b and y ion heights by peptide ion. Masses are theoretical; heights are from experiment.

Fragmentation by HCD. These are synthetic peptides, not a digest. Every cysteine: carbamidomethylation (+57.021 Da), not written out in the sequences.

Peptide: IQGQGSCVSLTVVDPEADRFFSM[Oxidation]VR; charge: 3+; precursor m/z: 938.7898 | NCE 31
175.12 11 y1
242.15 35 b2
299.17 12 b3
427.23 4 b4
479.75 4 y7++
572.78 5 y9++
685.83 100 y11++
743.34 10 y12++
792.88 9 y13++
842.41 12 y14++
892.94 18 y15++
949.48 10 y16++
992.99 38 y17++
1042.53 13 y18++
1122.54 18 y19++
1166.06 10 y20++
1194.57 27 y21++
1287.11 21 y23++
1370.65 15 y11

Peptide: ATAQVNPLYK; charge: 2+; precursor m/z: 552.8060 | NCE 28
147.11 14 y1
173.09 42 b2
310.18 18 y2
372.19 11 b4
423.26 3 y3
431.25 11 y7++
466.76 12 y8++
471.26 4 b5
517.29 7 y9++
520.31 43 y4
585.30 4 b6
634.36 55 y5
733.42 100 y6
861.48 52 y7
932.52 88 y8
1033.57 4 y9

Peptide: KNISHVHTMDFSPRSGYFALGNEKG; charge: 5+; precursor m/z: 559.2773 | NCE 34
204.13 40 y2
224.11 4 y4++
252.62 2 y5++
309.17 15 y6++
333.18 13 y3
340.20 3 b6++
356.23 4 b3
408.73 16 b7++
443.26 2 b4
447.22 14 y4
459.25 11 b8++
504.24 100 y5
580.32 5 b5
582.28 16 y16+++
582.28 16 b10++
598.96 14 b16+++
617.33 38 y6
653.32 48 b17+++
679.39 13 b6
688.36 15 y7
698.35 9 y13++
702.34 17 b18+++
726.02 6 b19+++
816.45 5 b7
897.94 6 b16++
906.45 22 b24+++
979.47 27 b17++
1053.00 9 b18++

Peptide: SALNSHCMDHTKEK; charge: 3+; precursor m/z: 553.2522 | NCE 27
147.11 5 y1
159.08 30 b2
272.16 9 b3
276.16 4 y2
321.68 8 y5++
386.20 2 b4
404.25 2 y3
451.19 1 b8++
505.30 5 y4
524.73 5 y8++
577.23 1 b10++
593.26 17 y9++
636.78 35 y10++
642.36 7 y5
691.80 3 b12++
693.80 83 y11++
750.34 100 y12++
756.32 8 b13++
757.38 3 y6
770.33 1 b7
785.86 8 y13++
888.42 2 y7
1016.39 3 b9
1048.46 3 y8

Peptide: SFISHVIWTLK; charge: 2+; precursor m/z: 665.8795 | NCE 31
147.11 46 y1
235.11 100 b2
260.20 31 y2
348.19 18 b3
361.24 28 y3
435.22 8 b4
448.77 44 y7++
485.76 2 b8++
492.29 57 y8++
536.28 5 b9++
547.32 44 y4
548.83 53 y9++
572.28 21 b5
622.36 15 y10++
660.41 51 y5
671.35 50 b6
759.48 52 y6
784.44 35 b7
896.54 43 y7
970.51 15 b8
983.57 94 y8
1071.56 15 b9
1096.65 30 y9
1184.65 4 b10

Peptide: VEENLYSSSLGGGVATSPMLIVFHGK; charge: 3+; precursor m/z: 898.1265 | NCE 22
147.11 9 y1
204.13 4 y2
229.12 34 b2
341.19 5 y3
358.16 15 b3
472.20 13 b4
488.26 7 y4
521.30 15 y9++
564.82 11 y10++
585.29 42 b5
587.33 10 y5
650.86 15 y12++
700.39 9 y13++
748.35 25 b6
757.41 9 y15++
785.92 42 y16++
842.47 16 y17++
885.98 13 y18++
929.50 47 y19++
973.01 72 y20++
1041.59 28 y9
1054.55 100 y21++
1111.09 17 y22++
1128.62 11 y10
1168.11 21 y23++
1229.67 10 y11
1232.63 39 y24++
1300.71 12 y12

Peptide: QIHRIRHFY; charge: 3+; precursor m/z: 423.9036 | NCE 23
182.08 28 y1
242.15 4 b2
329.15 25 y2
402.75 6 b6++
446.25 15 y6++
471.28 53 b7++
514.78 100 y7++
544.81 41 b8++
571.32 29 y8++

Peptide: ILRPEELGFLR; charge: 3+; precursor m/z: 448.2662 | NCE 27
175.12 5 y1
192.14 1 b3++
218.14 2 y3++
227.18 3 b2
246.65 1 y4++
288.20 9 y2
303.19 3 y5++
305.19 2 b5++
369.71 9 b6++
383.28 3 b3
426.25 3 b7++
435.27 10 y3
454.76 1 b8++
480.76 2 y8++
492.29 72 y4
558.81 39 y9++
605.38 17 y5
609.37 11 b5
615.35 100 y10++
734.42 3 y6
738.41 53 b6
851.50 3 b7
863.46 1 y7
908.52 3 b8
960.51 3 y8
1055.59 1 b9

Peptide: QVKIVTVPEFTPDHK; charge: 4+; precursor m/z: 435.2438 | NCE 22
142.59 1 y2++
147.11 4 y1
228.13 1 b2
248.63 8 y4++
284.17 12 y2
284.69 2 b5++
299.15 2 y5++
324.16 24 y8+++
335.22 3 b6++
357.18 1 y9+++
372.69 3 y6++
384.75 3 b7++
390.86 1 y10+++
399.20 2 y3
433.28 1 b8++
469.31 3 b4
485.74 100 y8++
496.25 41 y4
497.80 9 b9++
504.28 2 y13+++
535.27 5 y9++
537.30 1 y14+++
568.38 2 b5
571.33 2 b10++
585.79 4 y10++
597.30 7 y5
669.43 11 b6
744.37 11 y6
768.50 8 b7
873.41 4 y7
970.46 5 y8
994.59 3 b9

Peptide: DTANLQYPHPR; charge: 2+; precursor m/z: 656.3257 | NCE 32
175.12 14 y1
217.08 25 b2
272.17 53 y2
288.12 15 b3
335.18 2 y5++
402.16 22 b4
409.23 12 y3
455.75 2 y7++
506.28 100 y4
512.77 4 y8++
515.25 22 b5
548.29 5 y9++
598.81 2 y10++
643.30 4 b6
669.35 87 y5
797.41 94 y6
806.37 3 b7
910.49 43 y7
1024.53 35 y8
1040.48 3 b9
1095.57 18 y9

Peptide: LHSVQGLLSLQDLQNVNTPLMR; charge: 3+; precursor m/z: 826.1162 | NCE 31
175.12 25 y1
251.15 29 b2
306.16 10 y2
338.18 15 b3
368.21 11 b7++
419.24 12 y3
468.27 12 b9++
516.30 78 y4
565.31 14 b5
617.34 25 y5
622.33 20 b6
646.35 10 b12++
731.39 100 y6
735.41 51 b7
830.46 50 y7
848.50 43 b8
935.53 29 b9
944.50 90 y8
1048.61 16 b10
1072.56 64 y9
1176.67 10 b11
1185.64 11 y10
1291.70 22 b12
1300.67 30 y11
1404.78 8 b13
1428.73 20 y12

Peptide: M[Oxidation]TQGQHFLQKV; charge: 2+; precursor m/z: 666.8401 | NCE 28
246.18 100 y2
249.09 40 b2
350.15 4 b6++
374.24 28 y3
377.15 18 b3
423.68 5 b7++
434.17 5 b4
480.22 7 b8++
487.32 28 y4
542.80 7 y9++
544.25 12 b9++
562.23 8 b5
593.32 13 y10++
608.30 21 b10++
634.39 24 y5
699.29 25 b6
771.45 31 y6
956.53 48 y8
959.44 54 b8
1084.59 18 y9
1087.50 66 b9
1185.64 9 y10

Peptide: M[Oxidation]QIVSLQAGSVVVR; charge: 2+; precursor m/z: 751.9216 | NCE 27
175.12 6 y1
274.19 5 y2
276.10 55 b2
373.26 6 y3
389.19 82 b3
472.32 3 y4
488.25 26 b4
559.36 3 y5
575.29 6 b5
616.38 20 y6
687.41 27 y7
815.47 41 y8
887.47 4 b8
928.56 23 y9
1015.59 100 y10
1114.66 87 y11
1227.74 35 y12
1229.66 1 b12
1355.80 1 y13